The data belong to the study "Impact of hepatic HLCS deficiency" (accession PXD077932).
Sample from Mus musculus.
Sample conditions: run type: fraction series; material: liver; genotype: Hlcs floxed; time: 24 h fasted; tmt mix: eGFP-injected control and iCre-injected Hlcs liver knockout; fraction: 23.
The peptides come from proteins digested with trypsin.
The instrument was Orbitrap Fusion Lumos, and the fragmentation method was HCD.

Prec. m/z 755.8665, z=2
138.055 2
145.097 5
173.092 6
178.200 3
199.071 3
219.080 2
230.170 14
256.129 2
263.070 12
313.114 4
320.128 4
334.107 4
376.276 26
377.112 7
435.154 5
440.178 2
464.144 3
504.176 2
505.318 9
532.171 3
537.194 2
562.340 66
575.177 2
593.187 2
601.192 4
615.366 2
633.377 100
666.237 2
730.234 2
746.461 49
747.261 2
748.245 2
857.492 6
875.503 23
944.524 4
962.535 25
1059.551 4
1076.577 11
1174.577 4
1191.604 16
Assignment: TAM[+15.9949]DNSEIAGEK[+229.1629] (confidence 99%)
Mods: oxidation on M3 and a TMT 6/10/11-plex tag on K12
Molecular formula: C58[13C]4H104N15[15N]O25S
Theoretical neutral mass: 1509.7184 Da
Error: +0.0 ppm
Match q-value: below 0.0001
From protein: MICOS complex subunit Mic60 (Immt, Q8CAQ8)
Precursor neutral mass: 1509.718 Da
Explained peaks: 145.097: a2+, 173.092: b2+, 219.080: internal-AM[+15.9949], 230.170: cleaved tag, 256.129: b3-CH4SO+, 263.070: internal-M[+15.9949]D, 320.128: b3+, 334.107: internal-AM[+15.9949]D, 376.276: y1+, 377.112: internal-M[+15.9949]DN, 435.154: b4+, 464.144: internal-M[+15.9949]DNS, 505.318: y2+, 532.171: b5-NH3+, 562.340: y3+, 615.366: y4-H2O+, 633.377: y4+, 746.461: y5+, 747.261: b7-H2O+, 748.245: b7-NH3+, 857.492: y6-H2O+, 875.503: y6+, 944.524: y7-H2O+, 962.535: y7+, 1059.551: y8-NH3+, 1076.577: y8+, 1174.577: y9-NH3+, 1191.604: y9+